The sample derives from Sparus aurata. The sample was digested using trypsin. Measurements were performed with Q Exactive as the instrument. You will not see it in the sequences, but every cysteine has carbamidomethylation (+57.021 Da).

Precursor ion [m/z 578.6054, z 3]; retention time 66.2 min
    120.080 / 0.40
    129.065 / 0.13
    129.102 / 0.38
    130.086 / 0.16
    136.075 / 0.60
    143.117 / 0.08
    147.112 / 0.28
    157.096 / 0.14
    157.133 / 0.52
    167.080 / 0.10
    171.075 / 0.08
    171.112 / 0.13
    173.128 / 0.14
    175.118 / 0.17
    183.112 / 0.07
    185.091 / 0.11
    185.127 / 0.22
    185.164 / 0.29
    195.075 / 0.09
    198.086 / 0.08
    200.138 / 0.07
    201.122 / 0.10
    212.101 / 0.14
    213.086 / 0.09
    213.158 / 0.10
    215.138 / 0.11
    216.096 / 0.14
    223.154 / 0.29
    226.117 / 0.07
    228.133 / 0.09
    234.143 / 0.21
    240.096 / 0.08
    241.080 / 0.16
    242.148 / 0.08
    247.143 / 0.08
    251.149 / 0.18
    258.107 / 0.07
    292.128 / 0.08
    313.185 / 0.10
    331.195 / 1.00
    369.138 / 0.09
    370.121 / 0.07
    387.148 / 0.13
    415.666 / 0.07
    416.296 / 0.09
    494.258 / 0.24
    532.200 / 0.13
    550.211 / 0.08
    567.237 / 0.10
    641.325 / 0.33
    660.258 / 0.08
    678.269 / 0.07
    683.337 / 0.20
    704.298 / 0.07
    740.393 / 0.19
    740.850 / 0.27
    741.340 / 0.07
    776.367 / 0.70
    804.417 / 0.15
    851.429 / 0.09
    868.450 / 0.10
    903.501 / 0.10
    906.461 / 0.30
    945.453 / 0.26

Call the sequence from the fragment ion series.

Given a precursor m/z of 578.6054 and a charge of 3+, the neutral mass equals 1732.794 Da.

From the C-terminus, the y series, with water plus one proton (19.018) as its origin:
y1 147.112: +128.094 = K
y2 234.143: +87.031 = S
y3 331.195: +97.052 = P
y4 494.258: +163.063 = Y
y5 641.325: +147.067 = F
y6 740.393: +99.068 = V
y7 868.450: +128.057 = Q
The whole peptide (MH+) lies 865.35 above the last y ion, matching an open gap

Series: b; read from: N-terminus; start: a proton (1.007):
b2 258.107: +257.100 = perhaps A + W, or C(+57.02) + P, or E + Q (order unknown)
b3 387.148: +129.041 = E
b4 550.211: +163.063 = Y
b5 678.269: +128.058 = Q

Across the two ladders, b 678.269 to the complement of y 868.450: 188.09 = perhaps S + T (order unknown)

Partial sequence: [257.100 Da]EYQ[188.09 Da]QVFYPSK.

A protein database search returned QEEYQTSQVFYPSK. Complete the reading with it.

257.100: QE, 257.101 by calculation
188.09: TS, 188.080 by calculation
The peptide's calculated mass is 1732.794 Da.

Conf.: 0.99
Ions assigned:
immonium F 120.080
y1-H2O 129.102
y1-NH3 130.086
immonium Y 136.075
y1 147.112
y3-H2O²⁺ 157.096
internal PS-H2O 167.080
internal PS 185.091
internal SQ-H2O 198.086
internal QV-CO 200.138
internal SQ 216.096
internal QV 228.133
y2 234.143
b2-H2O 240.096
b2-NH3 241.080
internal VF 247.143
b2 258.107
internal YQ 292.128
y3-H2O 313.185
y3 331.195
b3-H2O 369.138
b3-NH3 370.121
b3 387.148
y4 494.258
b4-H2O 532.200
b4 550.211
y5 641.325
b5-H2O 660.258
b5 678.269
y6 740.393
y7-NH3 851.429
y7 868.450